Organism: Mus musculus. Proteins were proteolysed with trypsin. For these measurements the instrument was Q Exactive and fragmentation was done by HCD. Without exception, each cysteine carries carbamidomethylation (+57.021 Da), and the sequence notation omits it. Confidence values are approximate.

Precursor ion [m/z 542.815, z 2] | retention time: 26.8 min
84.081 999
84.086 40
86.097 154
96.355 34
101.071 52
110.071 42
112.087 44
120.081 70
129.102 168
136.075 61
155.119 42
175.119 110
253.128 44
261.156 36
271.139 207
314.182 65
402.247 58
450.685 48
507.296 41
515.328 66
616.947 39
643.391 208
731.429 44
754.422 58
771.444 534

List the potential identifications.
AK(+114.04)QQLNLR
Est. probability: 99%

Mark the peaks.
86.097 immonium L/I
101.071 immonium Q
112.087 immonium R-NH3
175.119 y1
314.182 b2
402.247 y3
507.296 y7^2
515.328 y4
643.391 y5
754.422 y6-NH3
771.444 y6

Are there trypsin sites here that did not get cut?
None present.

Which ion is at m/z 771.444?
m/z 771.444 is due to y6, that is, the last 6 residues (QQLNLR), charge 1+.

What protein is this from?
Formin-binding protein 1-like (Fnbp1l, Q8K012), residues 171 to 178.

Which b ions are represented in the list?
b2.